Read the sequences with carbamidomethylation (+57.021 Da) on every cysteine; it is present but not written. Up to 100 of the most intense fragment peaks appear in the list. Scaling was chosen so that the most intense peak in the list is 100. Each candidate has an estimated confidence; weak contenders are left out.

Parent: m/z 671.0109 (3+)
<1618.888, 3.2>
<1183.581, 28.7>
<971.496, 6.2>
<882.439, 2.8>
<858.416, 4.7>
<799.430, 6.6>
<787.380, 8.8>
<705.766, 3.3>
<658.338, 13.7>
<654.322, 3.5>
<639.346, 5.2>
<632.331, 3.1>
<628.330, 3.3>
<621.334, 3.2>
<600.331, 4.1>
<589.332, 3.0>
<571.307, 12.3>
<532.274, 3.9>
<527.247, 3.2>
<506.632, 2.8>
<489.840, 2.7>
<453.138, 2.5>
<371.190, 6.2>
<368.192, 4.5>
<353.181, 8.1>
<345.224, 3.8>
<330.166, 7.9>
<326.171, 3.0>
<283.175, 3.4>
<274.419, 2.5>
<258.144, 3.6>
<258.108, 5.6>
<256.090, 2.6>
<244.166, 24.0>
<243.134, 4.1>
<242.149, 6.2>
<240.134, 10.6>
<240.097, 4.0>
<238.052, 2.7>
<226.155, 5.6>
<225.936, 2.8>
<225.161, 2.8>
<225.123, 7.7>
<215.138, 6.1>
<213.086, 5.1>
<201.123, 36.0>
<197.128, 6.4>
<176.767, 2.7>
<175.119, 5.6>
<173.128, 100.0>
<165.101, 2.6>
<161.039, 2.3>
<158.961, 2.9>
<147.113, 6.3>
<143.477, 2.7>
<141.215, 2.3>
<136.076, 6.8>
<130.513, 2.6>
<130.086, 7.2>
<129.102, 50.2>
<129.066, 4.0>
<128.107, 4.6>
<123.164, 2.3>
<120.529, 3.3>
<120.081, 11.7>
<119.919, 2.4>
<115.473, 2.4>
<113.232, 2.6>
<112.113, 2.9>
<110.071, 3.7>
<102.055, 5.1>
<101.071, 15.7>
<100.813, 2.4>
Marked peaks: 101.071 (Imm-Q), 102.055 (Imm-E), 129.102 (y1-18), 130.086 (y1-17), 147.113 (y1), 173.128 (a2), 201.123 (b2), 213.086 (int. PD), 215.138 (int. EL-28), 225.123 (int. EL-18), 226.155 (y2-18), 240.097 (int. QE-18), 240.134 (int. EK-18), 242.149 (int. LQ), 243.134 (int. EL), 244.166 (y2), 258.108 (int. QE), 258.144 (int. EK), 326.171 (int. PDL), 330.166 (b3), 353.181 (int. ELQ-18), 371.190 (int. ELQ), 571.307 (b5), 658.338 (y6), 787.380 (y7), 858.416 (y8), 971.496 (y9), 1183.581 (y11)
Shortlist:
* TVELQEKPDLAESPTEPK | confident
Modified residues: none | Formula: C87H143N21O33 | Intensity explained: 72% | Taxon: Mus musculus | Precursor neutral mass: 2010.011 Da

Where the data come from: Species of origin: Mus musculus. Recorded for this sample: strain: Fh1-/- clone 1 cell line; material: cells; genotype: Fh1 knockout; time: 48 hours culture; extract: RIME immunoprecipitation, on-bead tryptic digest. The peptides result from digestion with trypsin. Instrument: Q Exactive HF, HCD.